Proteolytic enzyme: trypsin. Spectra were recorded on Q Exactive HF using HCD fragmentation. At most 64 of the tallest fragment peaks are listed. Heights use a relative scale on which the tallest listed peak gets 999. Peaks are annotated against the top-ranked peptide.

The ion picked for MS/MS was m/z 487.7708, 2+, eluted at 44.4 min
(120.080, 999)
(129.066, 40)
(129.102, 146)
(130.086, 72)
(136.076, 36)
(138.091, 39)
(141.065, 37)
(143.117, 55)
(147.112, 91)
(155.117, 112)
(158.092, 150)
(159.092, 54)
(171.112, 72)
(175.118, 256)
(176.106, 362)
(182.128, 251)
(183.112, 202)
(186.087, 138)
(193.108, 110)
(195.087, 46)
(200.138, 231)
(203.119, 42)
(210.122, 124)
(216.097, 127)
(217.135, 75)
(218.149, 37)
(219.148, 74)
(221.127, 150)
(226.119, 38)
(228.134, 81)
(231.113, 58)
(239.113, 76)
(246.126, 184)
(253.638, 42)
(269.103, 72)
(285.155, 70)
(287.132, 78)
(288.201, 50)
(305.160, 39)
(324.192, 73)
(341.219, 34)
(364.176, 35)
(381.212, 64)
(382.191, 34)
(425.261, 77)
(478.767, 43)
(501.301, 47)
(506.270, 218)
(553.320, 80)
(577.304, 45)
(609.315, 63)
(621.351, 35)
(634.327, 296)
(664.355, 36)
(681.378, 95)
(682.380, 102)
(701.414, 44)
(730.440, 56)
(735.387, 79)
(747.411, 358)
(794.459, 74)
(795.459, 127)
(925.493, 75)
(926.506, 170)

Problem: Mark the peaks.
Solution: 175.12 -> y1 +R; 506.27 -> y4 +PSF; 253.64 -> y4^2; 577.30 -> y5 +A; 634.33 -> y6 +G; 747.41 -> y7 +L; 228.13 -> b2 +QV; 341.22 -> b3 +L; 158.09 -> y1-17; 305.16 -> y2-17; 210.12 -> b2-18; 324.19 -> b3-17; 381.21 -> b4-17; 200.14 -> a2; 478.77 -> prec-18^2; 129.07 -> int(GA); 143.12 -> int(LG-28); 171.11 -> int(LG); 226.12 -> int(GAP); 120.08 -> imm. F

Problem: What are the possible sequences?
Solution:
#1 QVLGAPSFR	0.99
Probable second peptide in the scan: FTNAVMLQQHIR [z=3] - 288.20 -> y2; 425.26 -> y3; 553.32 -> y4; 681.38 -> y5; 794.46 -> y6; 925.49 -> y7